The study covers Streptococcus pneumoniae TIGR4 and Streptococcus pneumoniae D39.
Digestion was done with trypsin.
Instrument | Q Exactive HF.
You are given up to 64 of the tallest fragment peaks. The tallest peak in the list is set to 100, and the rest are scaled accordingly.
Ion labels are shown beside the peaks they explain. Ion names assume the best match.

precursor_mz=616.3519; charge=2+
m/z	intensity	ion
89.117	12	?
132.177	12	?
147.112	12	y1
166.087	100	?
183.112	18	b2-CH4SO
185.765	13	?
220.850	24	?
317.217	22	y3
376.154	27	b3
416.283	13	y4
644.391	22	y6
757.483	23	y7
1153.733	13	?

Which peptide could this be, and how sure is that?
1) VM(ox)EVLDLVGLK: 99%

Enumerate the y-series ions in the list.
y1, y3, y4, y6 and y7.

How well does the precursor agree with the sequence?
Compared with the calculated m/z (616.3520), the error amounts to -0.1 ppm.

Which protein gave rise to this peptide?
Cell division ATP-binding protein FtsE (ftsE, A0A0H2ZM82, Streptococcus pneumoniae), residues 120 to 130.